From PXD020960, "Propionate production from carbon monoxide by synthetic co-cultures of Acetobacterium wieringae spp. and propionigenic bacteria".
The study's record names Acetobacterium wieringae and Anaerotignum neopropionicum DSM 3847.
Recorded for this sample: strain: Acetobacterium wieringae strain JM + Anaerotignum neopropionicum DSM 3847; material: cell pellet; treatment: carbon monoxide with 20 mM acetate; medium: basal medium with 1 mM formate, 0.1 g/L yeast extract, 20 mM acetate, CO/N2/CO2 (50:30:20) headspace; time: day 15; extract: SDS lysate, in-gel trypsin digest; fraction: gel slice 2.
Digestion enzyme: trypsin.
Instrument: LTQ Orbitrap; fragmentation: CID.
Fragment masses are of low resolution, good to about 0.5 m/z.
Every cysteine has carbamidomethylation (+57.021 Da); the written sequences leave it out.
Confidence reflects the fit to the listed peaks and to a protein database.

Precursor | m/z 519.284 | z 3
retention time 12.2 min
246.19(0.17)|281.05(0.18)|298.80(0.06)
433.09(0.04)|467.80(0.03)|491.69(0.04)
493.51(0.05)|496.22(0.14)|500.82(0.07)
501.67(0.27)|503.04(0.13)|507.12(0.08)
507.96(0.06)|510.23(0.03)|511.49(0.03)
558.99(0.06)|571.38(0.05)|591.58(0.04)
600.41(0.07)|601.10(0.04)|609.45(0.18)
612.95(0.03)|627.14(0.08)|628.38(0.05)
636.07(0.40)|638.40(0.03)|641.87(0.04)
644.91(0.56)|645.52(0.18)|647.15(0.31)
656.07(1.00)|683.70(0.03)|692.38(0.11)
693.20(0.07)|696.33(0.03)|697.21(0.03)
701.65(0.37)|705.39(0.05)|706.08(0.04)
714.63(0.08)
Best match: GPIATDHHRPVEVK
Posterior probability: 0.99
Could also be: none in contention
Molecular formula: C68H110N22O20; Backbone bonds with an ion: 10 of 13; Source protein: ATP synthase subunit alpha (atpA_2, A0A1F2PFK5); Residues: 119-132; Protein's organism: Acetobacterium wieringae; Precursor neutral mass: 1554.830 Da; Residues whose order the peaks leave open: G1-P2, H8-R9, P10-V11
Labelled peaks: {"246.19": "y2", "571.38": "y5", "501.67": "y8(2+)", "558.99": "y9(2+)", "609.45": "y10(2+)", "644.91": "y11(2+)", "701.65": "y12(2+)", "692.38": "b7", "591.58": "b11(2+)", "656.07": "b12(2+)", "705.39": "b13(2+)", "636.07": "y11-H2O(2+)", "647.15": "b12-H2O(2+)"}